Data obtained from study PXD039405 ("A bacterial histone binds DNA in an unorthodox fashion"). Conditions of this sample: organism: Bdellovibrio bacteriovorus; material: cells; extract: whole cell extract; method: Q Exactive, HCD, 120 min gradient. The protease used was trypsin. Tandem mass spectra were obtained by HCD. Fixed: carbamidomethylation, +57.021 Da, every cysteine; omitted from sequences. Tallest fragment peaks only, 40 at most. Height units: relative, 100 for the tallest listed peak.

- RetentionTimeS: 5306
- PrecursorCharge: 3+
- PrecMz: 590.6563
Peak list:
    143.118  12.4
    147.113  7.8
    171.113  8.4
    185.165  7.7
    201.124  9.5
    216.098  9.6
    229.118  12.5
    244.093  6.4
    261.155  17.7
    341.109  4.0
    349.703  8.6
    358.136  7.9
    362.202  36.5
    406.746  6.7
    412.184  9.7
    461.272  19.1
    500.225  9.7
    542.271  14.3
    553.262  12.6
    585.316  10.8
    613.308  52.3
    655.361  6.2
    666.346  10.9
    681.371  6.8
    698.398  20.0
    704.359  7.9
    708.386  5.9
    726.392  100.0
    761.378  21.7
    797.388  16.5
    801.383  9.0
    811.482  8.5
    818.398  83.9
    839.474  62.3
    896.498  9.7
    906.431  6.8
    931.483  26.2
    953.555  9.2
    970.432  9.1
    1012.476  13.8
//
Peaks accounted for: y1+ +K at 147.113, y2+ +N at 261.155, y3+ +T at 362.202, y4+ +V at 461.272, y6+ +NE at 704.359, y7+ +G at 761.378, y8+ +G at 818.398, y9+ +L at 931.483, b2+ +LG at 171.113, b5+ +AHY at 542.271, b6+ +A at 613.308, b7+ +L at 726.392, b8+ +I at 839.474, b7-H2O+ at 708.386, a2+ at 143.118, a6+ at 585.316, a7+ at 698.398, a8+ at 811.482, internal VT at 201.124, internal TN at 216.098, internal EV at 229.118, internal NE at 244.093, internal GGNE at 358.136
Interpretation: LGAHYALILGGNEVTNK
Chance of being right: 0.50
Lower-ranked matches: IGAHYALILGGNEVTNK, 0.50
I/L variants: identical fragment masses.
Precursor neutral mass: 1768.947 Da